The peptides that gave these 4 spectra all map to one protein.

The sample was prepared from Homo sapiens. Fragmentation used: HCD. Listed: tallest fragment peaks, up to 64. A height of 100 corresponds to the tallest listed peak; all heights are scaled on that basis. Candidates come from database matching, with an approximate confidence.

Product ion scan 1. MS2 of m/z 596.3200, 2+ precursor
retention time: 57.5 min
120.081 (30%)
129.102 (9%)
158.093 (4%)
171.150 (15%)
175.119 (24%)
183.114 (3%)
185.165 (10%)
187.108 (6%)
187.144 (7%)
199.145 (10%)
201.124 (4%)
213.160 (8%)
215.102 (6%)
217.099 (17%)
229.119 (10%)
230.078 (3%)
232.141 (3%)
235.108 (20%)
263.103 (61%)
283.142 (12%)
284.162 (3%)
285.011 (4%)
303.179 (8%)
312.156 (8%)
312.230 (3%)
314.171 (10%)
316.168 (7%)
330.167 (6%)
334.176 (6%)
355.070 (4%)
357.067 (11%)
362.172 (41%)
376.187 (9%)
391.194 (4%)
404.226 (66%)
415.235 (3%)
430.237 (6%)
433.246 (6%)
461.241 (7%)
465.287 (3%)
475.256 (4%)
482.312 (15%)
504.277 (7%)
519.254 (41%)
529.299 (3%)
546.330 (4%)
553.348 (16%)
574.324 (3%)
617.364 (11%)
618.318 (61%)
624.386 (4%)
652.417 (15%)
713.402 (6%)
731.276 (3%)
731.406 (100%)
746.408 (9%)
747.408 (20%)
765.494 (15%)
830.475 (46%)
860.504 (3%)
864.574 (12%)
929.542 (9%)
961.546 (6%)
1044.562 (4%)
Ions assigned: {"y1": 175.12, "y2": 232.14, "y3": 303.18, "y4": 404.23, "y5": 519.25, "y6": 618.32, "y7": 731.41, "y8": 830.48, "y9": 929.54, "y10": 1044.56, "b2": 263.10, "b3": 362.17, "b4": 461.24, "b5": 574.32, "y1-NH3": 158.09, "y7-H2O": 713.40, "a2": 235.11, "a3": 334.18, "a4": 433.25, "a5": 546.33, "int. VV-CO": 171.15, "int. VL-CO": 185.17, "int. DV-CO": 187.11, "int. VV": 199.15, "int. VL": 213.16, "int. DV": 215.10, "int. VVL": 312.23, "int. DVV": 314.17, "imm(F)": 120.08}
Assignment: FDVVLVDTAGR
ID confidence: 90%

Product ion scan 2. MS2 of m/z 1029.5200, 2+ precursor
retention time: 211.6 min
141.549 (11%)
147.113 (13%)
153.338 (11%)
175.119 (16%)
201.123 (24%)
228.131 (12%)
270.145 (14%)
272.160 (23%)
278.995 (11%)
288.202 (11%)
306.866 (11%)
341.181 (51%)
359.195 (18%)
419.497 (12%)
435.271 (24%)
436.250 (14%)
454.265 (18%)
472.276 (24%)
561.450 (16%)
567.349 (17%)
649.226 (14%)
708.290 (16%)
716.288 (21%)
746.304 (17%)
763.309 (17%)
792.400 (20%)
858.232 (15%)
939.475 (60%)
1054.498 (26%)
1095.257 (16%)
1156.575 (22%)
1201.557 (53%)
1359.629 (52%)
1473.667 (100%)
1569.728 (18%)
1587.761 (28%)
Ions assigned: {"y1": 175.12, "y2": 288.20, "y3": 435.27, "y6": 792.40, "y7": 939.48, "y8": 1054.50, "y9": 1201.56, "y11": 1359.63, "y12": 1473.67, "b3": 272.16, "b4": 359.20, "b5": 472.28, "y13-NH3": 1569.73, "b4-H2O": 341.18, "b5-H2O": 454.27, "b6-H2O": 567.35, "int. LS": 201.12}
Assignment: SALSLLNGTFDFQNDFLR
ID confidence: 99%

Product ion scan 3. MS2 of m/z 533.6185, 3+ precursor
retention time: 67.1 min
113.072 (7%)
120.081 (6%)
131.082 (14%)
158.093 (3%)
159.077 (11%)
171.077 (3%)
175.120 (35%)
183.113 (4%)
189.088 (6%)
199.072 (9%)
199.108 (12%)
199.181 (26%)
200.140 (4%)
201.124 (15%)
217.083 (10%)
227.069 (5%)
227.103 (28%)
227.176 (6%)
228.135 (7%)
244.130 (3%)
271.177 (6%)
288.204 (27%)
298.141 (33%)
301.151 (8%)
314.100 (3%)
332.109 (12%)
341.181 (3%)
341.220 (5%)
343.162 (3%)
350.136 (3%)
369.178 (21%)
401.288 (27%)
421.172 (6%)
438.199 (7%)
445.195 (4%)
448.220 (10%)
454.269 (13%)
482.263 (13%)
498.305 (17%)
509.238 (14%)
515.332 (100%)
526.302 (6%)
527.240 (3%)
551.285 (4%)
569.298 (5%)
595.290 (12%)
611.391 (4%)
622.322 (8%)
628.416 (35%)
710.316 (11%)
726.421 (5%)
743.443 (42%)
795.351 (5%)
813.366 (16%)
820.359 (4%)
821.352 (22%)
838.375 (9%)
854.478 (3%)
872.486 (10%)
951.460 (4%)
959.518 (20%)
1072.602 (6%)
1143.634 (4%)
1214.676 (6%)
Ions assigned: {"y1": 175.12, "y2": 288.20, "y3": 401.29, "y4": 515.33, "y5": 628.42, "y6": 743.44, "y7": 872.49, "y8": 959.52, "y9": 1072.60, "y10": 1143.63, "y11": 1214.68, "b2": 159.08, "y1-NH3": 158.09, "y2-NH3": 271.18, "y4-NH3": 498.31, "y5-NH3": 611.39, "y6-NH3": 726.42, "y7-H2O": 854.48, "b5-H2O": 438.20, "b6-H2O": 509.24, "b7-H2O": 622.32, "a2": 131.08, "a3": 228.14, "int. LS-H2O": 183.11, "int. SE-CO": 189.09, "int. SE-H2O": 199.07, "int. TP": 199.11, "int. LI-CO": 199.18, "int. LS": 201.12, "int. SE": 217.08, "int. PE": 227.10, "int. LI": 227.18, "int. PEA": 298.14, "int. SED-H2O": 314.10, "int. SED": 332.11, "int. INL": 341.22, "int. DIN": 343.16, "int. PEAA": 369.18, "int. LSED": 445.20, "int. PEAAL": 482.26, "int. PEAALS": 569.30}
Assignment: GTPEAALSEDINLIR
ID confidence: 99%

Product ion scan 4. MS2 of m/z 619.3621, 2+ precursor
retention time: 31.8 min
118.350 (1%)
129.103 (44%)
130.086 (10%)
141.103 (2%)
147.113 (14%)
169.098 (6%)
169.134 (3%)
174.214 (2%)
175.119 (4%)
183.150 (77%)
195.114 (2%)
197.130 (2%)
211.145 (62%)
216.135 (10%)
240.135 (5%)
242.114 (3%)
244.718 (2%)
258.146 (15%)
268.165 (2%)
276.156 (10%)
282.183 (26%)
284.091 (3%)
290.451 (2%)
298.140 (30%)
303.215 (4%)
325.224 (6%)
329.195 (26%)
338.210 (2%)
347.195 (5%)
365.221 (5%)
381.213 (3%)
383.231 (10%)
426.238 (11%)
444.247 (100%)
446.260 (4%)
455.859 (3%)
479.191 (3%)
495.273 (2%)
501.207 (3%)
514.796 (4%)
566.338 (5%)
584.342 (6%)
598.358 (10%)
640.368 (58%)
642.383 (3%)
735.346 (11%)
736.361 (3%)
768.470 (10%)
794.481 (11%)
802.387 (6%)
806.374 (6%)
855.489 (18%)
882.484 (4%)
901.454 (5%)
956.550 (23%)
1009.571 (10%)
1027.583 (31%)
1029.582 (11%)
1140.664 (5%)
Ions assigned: {"y1": 147.11, "y2": 276.16, "y3": 347.20, "y4": 444.25, "y6": 640.37, "y7": 768.47, "y8": 855.49, "y9": 956.55, "y10": 1027.58, "y11": 1140.66, "b2": 211.15, "b3": 282.18, "b4": 383.23, "b6": 598.36, "b8": 794.48, "y1-H2O": 129.10, "y1-NH3": 130.09, "y2-H2O": 258.15, "y4-H2O": 426.24, "y10-H2O": 1009.57, "b4-H2O": 365.22, "a2": 183.15, "int. PA-CO": 141.10, "int. PA": 169.10, "int. PV-CO": 169.13, "int. PV": 197.13, "int. SK": 216.14, "int. VPA": 268.17, "int. PAE": 298.14, "int. KPV": 325.22}
Assignment: PLATSKPVPAEK
ID confidence: 99%

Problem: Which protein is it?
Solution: Signal recognition particle receptor subunit alpha (SRPRA, P08240).

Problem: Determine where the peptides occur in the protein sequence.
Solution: SALSLLNGTFDFQNDFLR (102-119), PLATSKPVPAEK (180-191), GTPEAALSEDINLIR (268-282), FDVVLVDTAGR (514-524).

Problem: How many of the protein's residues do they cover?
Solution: Of 638 residues, they cover 56 (9%).